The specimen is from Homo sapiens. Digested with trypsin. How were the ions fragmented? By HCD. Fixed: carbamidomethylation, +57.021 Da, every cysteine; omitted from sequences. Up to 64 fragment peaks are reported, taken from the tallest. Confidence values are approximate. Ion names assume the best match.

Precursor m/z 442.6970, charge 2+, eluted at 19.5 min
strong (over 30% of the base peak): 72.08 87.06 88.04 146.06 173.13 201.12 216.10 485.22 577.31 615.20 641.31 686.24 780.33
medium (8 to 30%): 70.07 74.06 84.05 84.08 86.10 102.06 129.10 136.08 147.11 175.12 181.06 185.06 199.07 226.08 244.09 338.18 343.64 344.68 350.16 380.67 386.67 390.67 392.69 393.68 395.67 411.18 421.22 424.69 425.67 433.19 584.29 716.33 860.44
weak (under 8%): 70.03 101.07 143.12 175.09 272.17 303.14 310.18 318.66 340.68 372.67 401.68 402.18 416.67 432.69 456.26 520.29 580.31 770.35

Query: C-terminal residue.
That is arginine (R).

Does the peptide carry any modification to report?
Yes. Mods: oxidation on M5.

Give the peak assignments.
y1 = 175.12 | y2 = 338.18 | y3 = 485.22 | y4 = 584.29 | y5 = 641.31 | y6 = 770.35 | b2 = 244.09 | y3-CH4SO = 421.22 | y4-CH4SO = 520.29 | y5-CH4SO = 577.31 | b2-H2O = 226.08 | a1 = 87.06 | a2 = 216.10 | imm. V = 72.08 | imm. E-H2O = 84.05 | imm. E = 102.06 | imm. Y = 136.08

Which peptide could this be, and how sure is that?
{"NEGVM[Oxidation]YR": 0.99}

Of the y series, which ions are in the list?
y1, y2, y3, y4, y5 and y6.

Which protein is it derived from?
Fibronectin (FN1, P02751), residues 473 to 479.